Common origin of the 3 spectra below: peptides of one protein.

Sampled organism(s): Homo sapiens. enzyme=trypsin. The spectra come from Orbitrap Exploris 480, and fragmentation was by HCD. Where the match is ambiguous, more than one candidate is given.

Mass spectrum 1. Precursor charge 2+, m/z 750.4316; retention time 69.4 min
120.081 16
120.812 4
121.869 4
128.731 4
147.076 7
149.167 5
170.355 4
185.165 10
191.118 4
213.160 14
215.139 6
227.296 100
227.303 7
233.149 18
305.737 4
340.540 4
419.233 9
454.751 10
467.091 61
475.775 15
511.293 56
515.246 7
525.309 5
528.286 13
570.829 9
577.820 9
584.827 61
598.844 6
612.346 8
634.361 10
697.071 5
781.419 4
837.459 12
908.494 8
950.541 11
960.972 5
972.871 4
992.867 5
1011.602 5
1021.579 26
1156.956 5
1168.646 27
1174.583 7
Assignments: 233.149 y2, 612.346 b5, 837.459 b7, 419.233 b7^2, 950.541 b8, 475.775 b8^2, 1021.579 b9, 511.293 b9^2, 1168.646 b10, 584.827 b10^2, 634.361 b11^2, 215.139 y2-H2O, 185.165 int VI-CO, 213.160 int VI, 120.081 Imm-F
Proposed sequence: LDQRVPQIAFVIT (high)

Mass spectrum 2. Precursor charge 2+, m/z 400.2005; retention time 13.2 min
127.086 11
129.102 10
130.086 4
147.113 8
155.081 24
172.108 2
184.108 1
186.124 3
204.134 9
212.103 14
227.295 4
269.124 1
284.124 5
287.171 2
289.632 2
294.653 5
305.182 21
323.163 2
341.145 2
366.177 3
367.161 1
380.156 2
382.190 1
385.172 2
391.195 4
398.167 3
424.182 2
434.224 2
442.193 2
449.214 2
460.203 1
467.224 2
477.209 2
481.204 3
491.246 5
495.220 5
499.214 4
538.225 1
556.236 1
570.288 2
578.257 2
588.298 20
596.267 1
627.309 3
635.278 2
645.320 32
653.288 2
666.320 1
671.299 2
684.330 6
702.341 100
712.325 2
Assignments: 147.113 y1, 204.134 y2, 305.182 y3, 434.224 y4, 491.246 y5, 588.298 y6, 294.653 y6^2, 645.320 y7, 323.163 y7^2, 702.341 y8, 155.081 b2, 212.103 b3, 366.177 b5, 495.220 b6, 596.267 b7, 653.288 b8, 129.102 y1-H2O, 130.086 y1-NH3, 186.124 y2-H2O, 287.171 y3-H2O, 570.288 y6-H2O, 627.309 y7-H2O, 684.330 y8-H2O, 477.209 b6-H2O, 578.257 b7-H2O, 635.278 b8-H2O, 127.086 a2, 184.108 a3, 467.224 a6, 391.195 p-H2O^2, 269.124 int GGPG, 284.124 int PGE, 341.145 int GPGE, 385.172 int PGET, 442.193 int PGETG
Proposed sequence: PGGPGETGK (high)

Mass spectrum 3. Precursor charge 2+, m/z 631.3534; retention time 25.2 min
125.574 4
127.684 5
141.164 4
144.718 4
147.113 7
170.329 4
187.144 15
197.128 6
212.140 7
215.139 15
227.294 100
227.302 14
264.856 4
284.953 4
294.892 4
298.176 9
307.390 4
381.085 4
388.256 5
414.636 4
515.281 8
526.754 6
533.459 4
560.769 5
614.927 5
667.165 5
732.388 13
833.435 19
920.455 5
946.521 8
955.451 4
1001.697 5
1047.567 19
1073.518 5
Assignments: 147.113 y1, 388.256 y3, 732.388 y6, 833.435 y7, 946.521 y8, 1047.567 y9, 215.139 b2, 515.281 y9-H2O^2, 197.128 b2-H2O, 298.176 b3-H2O, 187.144 a2
Proposed sequence: ITTLTSEQIQK (high)

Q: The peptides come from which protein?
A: Collagen alpha-3(VI) chain (COL6A3, P12111).